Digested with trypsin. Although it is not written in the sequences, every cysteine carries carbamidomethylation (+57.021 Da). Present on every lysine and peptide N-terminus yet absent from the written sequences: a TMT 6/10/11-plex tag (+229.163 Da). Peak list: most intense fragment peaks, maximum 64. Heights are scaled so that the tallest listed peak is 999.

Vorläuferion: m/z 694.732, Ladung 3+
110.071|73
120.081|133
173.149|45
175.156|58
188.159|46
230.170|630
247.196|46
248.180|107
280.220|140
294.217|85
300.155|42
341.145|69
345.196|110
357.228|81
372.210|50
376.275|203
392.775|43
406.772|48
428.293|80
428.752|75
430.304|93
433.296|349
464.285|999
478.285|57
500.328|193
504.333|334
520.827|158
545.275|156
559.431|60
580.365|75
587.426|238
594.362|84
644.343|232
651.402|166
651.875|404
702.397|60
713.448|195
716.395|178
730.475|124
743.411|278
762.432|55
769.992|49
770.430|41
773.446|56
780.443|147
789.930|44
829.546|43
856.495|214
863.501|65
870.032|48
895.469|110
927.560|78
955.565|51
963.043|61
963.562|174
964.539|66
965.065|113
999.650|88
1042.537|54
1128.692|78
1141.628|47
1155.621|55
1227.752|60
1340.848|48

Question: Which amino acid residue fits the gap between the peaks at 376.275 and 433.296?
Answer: Subtraction gives 57.021, which matches the residue mass of glycine (G) (57.021).

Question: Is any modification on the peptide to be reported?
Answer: No, none to report.

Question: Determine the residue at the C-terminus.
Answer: Lysine, symbol K.

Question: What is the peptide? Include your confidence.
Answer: KPQDLFDEFAGK (high)

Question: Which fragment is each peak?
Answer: b4++ (464.29) | intact tag (230.17) | b7++ (651.88) | y2 (433.30) | y3 (504.33) | b1 (587.43) | y1 (376.28) | b8++ (716.40) | y4 (651.40) | b5++ (520.83) | y5 (780.44) | imm F (120.08) | y6 (895.47) | b1++ (294.22) | b6++ (594.36) | b4 (927.56) | int. PQD (341.15) | a1 (559.43) | y8 (1155.62) | y5-H2O (762.43) | y7 (1042.54) | b3++ (406.77) | b9++ (789.93)
Probable second peptide in the scan: DAEVVLVEGLVPTRK/3 at m/z 695.09, with b3 (545.28) | b4 (644.34) | y4 (730.48) | b5 (743.41) | y5 (829.55) | b6 (856.50) | b7 (955.57) | y7 (999.65) | y8 (1128.69) | b9 (1141.63) | y9 (1227.75) | y10 (1340.85)